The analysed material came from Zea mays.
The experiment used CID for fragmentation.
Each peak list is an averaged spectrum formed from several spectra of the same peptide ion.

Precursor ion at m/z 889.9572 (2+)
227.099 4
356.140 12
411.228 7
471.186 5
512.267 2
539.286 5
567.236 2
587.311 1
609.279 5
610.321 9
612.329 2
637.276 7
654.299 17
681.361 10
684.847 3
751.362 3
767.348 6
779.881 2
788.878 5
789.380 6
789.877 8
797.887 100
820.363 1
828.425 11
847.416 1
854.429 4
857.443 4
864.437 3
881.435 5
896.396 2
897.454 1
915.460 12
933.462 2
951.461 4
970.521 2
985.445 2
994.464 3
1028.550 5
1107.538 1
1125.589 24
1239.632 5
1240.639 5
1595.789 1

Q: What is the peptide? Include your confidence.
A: ALPEENPLSFAAQAAIH, probability 99%

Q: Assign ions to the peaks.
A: 227.099 is internal PE, 356.140 is internal PEE, 411.228 is b4, 539.286 is y5, 567.236 is internal PEENP, 587.311 is internal PLSFAA, 610.321 is y6, 637.276 is b6-NH3, 654.299 is b6, 681.361 is y7, 684.847 is y13++, 751.362 is b7, 788.878 is y15-H2O++, 789.380 is y15-NH3++, 789.877 is y15-NH3++ 13C, 797.887 is y15++, 828.425 is y8, 847.416 is b8-NH3, 854.429 is y16++, 864.437 is b8, 881.435 is precursor-NH3++, 897.454 is y9-H2O, 915.460 is y9, 933.462 is b9-H2O, 951.461 is b9, 1028.550 is y10, 1125.589 is y11, 1239.632 is y12, 1240.639 is y12 13C

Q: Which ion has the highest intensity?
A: At m/z 797.887: y15++, corresponding to the last 15 residues (PEENPLSFAAQAAIH), charge 2+.

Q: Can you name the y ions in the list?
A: y5, y6, y7, y8, y9, y10, y11, y12, y13, y15 and y16.

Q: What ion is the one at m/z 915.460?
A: The ion observed at m/z 915.460 is y9. It represents the last 9 residues (SFAAQAAIH), charge 1+.

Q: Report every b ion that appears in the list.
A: b4, b6, b7, b8 and b9.